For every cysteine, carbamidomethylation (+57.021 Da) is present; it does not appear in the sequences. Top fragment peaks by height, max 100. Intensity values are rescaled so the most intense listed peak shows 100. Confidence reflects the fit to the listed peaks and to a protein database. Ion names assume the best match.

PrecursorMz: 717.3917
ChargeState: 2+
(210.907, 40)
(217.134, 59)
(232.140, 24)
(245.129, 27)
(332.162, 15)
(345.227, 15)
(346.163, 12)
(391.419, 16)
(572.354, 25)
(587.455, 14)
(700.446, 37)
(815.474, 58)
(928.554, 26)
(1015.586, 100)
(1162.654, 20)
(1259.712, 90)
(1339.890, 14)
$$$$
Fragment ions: 232.140 (y2 +GR) | 345.227 (y3 +L) | 572.354 (y5 +NL) | 700.446 (y6 +K) | 815.474 (y7 +D) | 928.554 (y8 +I) | 1015.586 (y9 +S) | 1162.654 (y10 +F) | 1259.712 (y11 +P) | 217.134 (internal PF-CO) | 245.129 (internal PF) | 332.162 (internal SPF)
Call: SSPFSIDKNLLGR - confident
Modified residues: none | Explained intensity: 84% | Backbone bonds with an ion: 9 of 12 | Observed mass: 1432.769 Da | Residues the ladder does not order: N9-L10, G12-R13

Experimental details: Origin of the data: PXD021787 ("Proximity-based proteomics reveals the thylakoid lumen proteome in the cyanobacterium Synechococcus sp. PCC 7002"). The study covers Synechococcus sp. and Picosynechococcus sp. PCC 7002. Protease: trypsin. Note that the instrument was Q Exactive HF-X. The software merged each recognised isotope cluster into one peak at charge 1.